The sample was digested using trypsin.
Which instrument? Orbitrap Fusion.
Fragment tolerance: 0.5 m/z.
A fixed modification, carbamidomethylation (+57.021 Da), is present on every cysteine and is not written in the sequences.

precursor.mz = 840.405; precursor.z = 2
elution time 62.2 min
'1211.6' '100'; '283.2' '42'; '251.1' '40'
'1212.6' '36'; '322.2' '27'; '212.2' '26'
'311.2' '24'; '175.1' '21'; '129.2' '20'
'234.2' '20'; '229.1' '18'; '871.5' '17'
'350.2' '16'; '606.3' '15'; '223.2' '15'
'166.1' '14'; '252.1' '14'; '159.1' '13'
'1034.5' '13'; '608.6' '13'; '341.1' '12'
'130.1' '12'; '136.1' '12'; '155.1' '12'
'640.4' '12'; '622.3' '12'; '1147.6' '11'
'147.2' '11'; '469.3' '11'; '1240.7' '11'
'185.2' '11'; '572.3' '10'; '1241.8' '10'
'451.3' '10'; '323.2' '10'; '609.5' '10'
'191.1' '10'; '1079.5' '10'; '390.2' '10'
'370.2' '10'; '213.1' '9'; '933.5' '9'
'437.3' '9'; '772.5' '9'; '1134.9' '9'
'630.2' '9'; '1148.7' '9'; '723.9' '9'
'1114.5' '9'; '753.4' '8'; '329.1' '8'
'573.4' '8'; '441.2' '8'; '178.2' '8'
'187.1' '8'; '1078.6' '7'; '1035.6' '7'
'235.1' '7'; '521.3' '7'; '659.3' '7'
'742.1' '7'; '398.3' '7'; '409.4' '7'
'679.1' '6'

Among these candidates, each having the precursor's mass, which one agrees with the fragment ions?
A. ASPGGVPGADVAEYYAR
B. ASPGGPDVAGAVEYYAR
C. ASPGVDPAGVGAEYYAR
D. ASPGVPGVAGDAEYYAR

A = ASPGGVPGADVAEYYAR. Matches (b and y ions) = 11 for A, 6 for B, 5 for C and 6 for D.

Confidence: near certain
Peak identities: 175.1 y1 +R; 409.4 y3 +YA; 572.3 y4 +Y; 772.5 y6 +AE; 871.5 y7 +V; 1114.5 y10 +GAD; 1211.6 y11 +P; 159.1 b2 +AS; 370.2 b5 +PGG; 469.3 b6 +V; 229.1 y2-NH3; 451.3 b6-H2O; 441.2 a6; 136.1 immonium Y; 1212.6 y11+i